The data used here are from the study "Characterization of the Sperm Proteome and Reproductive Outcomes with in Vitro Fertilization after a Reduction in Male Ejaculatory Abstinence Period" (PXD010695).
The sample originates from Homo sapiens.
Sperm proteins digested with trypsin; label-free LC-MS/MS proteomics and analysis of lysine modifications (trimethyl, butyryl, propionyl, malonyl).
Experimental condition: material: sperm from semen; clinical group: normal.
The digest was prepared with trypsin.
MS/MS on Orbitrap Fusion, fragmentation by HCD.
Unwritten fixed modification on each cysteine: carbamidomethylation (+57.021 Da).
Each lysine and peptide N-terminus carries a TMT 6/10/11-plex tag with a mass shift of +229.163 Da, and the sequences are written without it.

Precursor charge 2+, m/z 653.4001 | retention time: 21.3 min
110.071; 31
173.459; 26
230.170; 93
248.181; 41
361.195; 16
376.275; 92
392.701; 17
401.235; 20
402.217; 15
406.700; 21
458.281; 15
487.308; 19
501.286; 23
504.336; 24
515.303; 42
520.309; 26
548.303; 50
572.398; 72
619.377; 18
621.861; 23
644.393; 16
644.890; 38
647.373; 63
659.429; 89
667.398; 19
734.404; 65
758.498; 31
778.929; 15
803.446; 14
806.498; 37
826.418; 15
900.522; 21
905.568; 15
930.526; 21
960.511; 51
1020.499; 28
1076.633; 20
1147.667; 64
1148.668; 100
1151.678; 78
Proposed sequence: GNFVSPVK
Match probability: 0.99
Mods: only the fixed ones
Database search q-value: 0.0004
Residues whose order the peaks leave open: G1-N2, P6-V7
Peak assignments:
230.170	whole tag
376.275	y(1)
401.235	b(2)
520.309	a(3)
548.303	b(3)
572.398	y(3)
619.377	a(4)
644.393	parent-H2O(2+)
644.890	parent-NH3(2+)
647.373	b(4)
659.429	y(4)
734.404	b(5)
758.498	y(5)
905.568	y(6)
930.526	b(7)